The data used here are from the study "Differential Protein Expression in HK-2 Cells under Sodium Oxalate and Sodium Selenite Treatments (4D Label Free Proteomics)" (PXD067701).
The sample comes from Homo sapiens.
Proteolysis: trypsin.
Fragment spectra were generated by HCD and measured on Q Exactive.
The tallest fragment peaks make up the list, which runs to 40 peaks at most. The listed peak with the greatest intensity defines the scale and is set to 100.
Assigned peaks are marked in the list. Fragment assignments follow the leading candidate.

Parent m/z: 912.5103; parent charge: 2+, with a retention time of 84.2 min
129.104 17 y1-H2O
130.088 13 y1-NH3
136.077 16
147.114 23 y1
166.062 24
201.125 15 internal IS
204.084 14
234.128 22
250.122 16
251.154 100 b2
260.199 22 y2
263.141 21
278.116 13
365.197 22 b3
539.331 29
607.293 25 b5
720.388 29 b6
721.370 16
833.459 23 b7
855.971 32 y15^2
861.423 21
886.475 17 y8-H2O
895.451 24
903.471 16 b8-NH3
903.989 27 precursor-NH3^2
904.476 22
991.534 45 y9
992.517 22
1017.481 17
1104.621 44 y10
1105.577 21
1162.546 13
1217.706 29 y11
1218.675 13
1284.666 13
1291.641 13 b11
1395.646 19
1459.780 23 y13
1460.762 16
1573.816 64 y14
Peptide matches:
- LHNNQLISELESSVIK (confidence 0.99)
Modifications: none
Chemical formula: C79H134N22O27
Calculated monoisotopic mass: 1822.9789 Da
Mass error: +14.9 ppm
Intensity explained: 62%
Cleavages seen: 9 of 15
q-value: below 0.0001
Observed mass: 1823.006 Da